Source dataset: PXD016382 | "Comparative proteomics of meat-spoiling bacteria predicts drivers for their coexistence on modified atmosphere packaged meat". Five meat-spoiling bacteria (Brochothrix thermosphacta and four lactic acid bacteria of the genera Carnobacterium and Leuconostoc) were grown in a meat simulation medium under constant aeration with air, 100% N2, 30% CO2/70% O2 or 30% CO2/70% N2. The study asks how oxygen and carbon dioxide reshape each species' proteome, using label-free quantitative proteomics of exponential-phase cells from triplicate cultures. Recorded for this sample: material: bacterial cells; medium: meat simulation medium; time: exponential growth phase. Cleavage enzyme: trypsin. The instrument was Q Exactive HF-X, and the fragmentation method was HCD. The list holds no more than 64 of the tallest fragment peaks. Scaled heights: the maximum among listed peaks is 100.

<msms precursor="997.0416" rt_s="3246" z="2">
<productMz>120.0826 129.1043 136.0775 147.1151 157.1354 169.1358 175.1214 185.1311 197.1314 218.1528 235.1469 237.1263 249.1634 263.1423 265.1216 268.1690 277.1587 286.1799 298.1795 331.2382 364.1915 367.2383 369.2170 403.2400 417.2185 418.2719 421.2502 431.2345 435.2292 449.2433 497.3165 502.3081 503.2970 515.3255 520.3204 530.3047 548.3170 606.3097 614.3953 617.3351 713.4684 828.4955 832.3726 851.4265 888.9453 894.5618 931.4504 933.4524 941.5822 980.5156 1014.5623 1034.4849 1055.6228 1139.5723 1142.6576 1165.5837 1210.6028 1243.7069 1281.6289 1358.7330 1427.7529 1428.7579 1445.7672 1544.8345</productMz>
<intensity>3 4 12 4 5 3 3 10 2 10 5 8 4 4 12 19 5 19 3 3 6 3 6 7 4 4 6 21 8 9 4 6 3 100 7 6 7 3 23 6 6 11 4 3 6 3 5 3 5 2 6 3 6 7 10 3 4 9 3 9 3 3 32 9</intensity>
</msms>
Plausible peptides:
  ALTYVSDTSNLDVVPSIAK (confidence 99%)
Modified residues: none
Calculated monoisotopic mass: 1992.0415 Da
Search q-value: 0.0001
Order taken from the database: A1-L2
Peaks accounted for: 147.1151 = y(1); 218.1528 = y(2); 331.2382 = y(3); 418.2719 = y(4); 515.3255 = y(5); 614.3953 = y(6); 713.4684 = y(7); 828.4955 = y(8); 941.5822 = y(9); 1055.6228 = y(10); 1142.6576 = y(11); 1243.7069 = y(12); 1358.7330 = y(13); 1445.7672 = y(14); 1544.8345 = y(15); 185.1311 = b(2); 286.1799 = b(3); 449.2433 = b(4); 548.3170 = b(5); 851.4265 = b(8); 1165.5837 = b(11); 129.1043 = y(1)-H2O; 497.3165 = y(5)-H2O; 1427.7529 = y(14)-H2O; 268.1690 = b(3)-H2O; 431.2345 = b(4)-H2O; 530.3047 = b(5)-H2O; 617.3351 = b(6)-H2O; 1034.4849 = b(10)-H2O; 157.1354 = a(2); 421.2502 = a(4); 520.3204 = a(5); 169.1358 = int. VP-CO; 197.1314 = int. VP; 235.1469 = int. YV-CO; 237.1263 = int. TY-CO; 263.1423 = int. YV; 265.1216 = int. TY; 298.1795 = int. PSI; 364.1915 = int. TYV; 369.2170 = int. PSIA; 136.0775 = Y immonium; 1428.7579 = y(14)-H2O isotope